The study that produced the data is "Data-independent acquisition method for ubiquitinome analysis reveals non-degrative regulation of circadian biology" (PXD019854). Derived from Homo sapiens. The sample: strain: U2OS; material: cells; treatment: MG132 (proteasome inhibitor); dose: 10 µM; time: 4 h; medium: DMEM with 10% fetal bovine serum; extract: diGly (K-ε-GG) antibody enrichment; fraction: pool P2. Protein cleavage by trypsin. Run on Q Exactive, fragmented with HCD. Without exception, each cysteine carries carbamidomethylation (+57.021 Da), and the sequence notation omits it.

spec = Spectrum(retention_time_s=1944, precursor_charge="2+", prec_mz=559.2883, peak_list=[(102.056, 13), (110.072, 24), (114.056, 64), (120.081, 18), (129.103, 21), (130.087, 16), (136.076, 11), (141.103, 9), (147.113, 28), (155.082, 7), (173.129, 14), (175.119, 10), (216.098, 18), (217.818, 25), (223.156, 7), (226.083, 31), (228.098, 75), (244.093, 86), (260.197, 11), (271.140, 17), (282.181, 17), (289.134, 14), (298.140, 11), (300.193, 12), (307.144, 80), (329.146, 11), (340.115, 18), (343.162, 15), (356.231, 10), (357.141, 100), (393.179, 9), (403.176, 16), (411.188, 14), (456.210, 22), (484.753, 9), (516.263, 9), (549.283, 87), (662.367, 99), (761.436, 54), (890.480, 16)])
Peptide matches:
  (ac)-ANEVIK(gg)CK, 0.99
Precursor mass error: +2.1 ppm
Bonds covered: 7 of 7
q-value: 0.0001
Species: Homo sapiens
Precursor neutral mass: 1116.562 Da
Order not fixed by the main ion series: none
Ions assigned: 147.113: y1; 307.144: y2; 549.283: y3; 662.367: y4; 761.436: y5; 890.480: y6; 114.056: b1; 228.098: b2; 357.141: b3; 456.210: b4; 129.103: y1-18; 130.087: y1-17; 289.134: y2-18; 340.115: b3-17; 329.146: a3; 216.098: int NE-28; 226.083: int NE-18; 244.093: int NE; 343.162: int NEV; 356.231: int IK(gg); 403.176: int K(gg)C; 516.263: int IK(gg)C; 102.056: E immonium